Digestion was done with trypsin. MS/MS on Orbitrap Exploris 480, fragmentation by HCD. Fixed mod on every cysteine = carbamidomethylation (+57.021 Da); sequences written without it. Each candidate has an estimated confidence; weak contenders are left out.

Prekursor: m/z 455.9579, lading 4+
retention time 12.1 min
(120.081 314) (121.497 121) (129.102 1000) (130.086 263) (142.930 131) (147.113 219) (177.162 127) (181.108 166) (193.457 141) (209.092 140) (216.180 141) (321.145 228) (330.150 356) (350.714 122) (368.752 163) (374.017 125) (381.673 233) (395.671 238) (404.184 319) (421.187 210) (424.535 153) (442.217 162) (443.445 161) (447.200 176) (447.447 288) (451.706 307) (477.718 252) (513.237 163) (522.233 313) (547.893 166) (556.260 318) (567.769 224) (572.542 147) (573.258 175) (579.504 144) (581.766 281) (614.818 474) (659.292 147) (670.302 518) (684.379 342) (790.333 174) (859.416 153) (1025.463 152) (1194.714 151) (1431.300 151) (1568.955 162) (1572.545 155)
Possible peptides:
- (+43.01)-RQNNNHFAHHTCNK	fairly confident
Modified residues: carbamylation on the N-terminus
Elemental formula: C73H109N31O23S
Matched intensity: 57%
Bonds covered: 10 of 13
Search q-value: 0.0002
Observed mass: 1819.802 Da
Ions assigned: 129.10 is y(1)-H2O, 670.30 is b(5), 330.15 is y(5)(2+), 404.18 is b(6)(2+), 556.26 is b(4), 120.08 is imm(F), 522.23 is y(4), 451.71 is parent-NH3(4+), 581.77 is b(9)(2+), 130.09 is y(1)-NH3, 477.72 is b(7)(2+), 395.67 is b(6)-NH3(2+), 321.15 is y(5)-H2O(2+), 147.11 is y(1), 421.19 is y(3), 573.26 is b(9)-NH3(2+), 790.33 is b(6)-NH3, 513.24 is b(8)(2+), 442.22 is b(3), 1025.46 is b(8), 659.29 is y(5)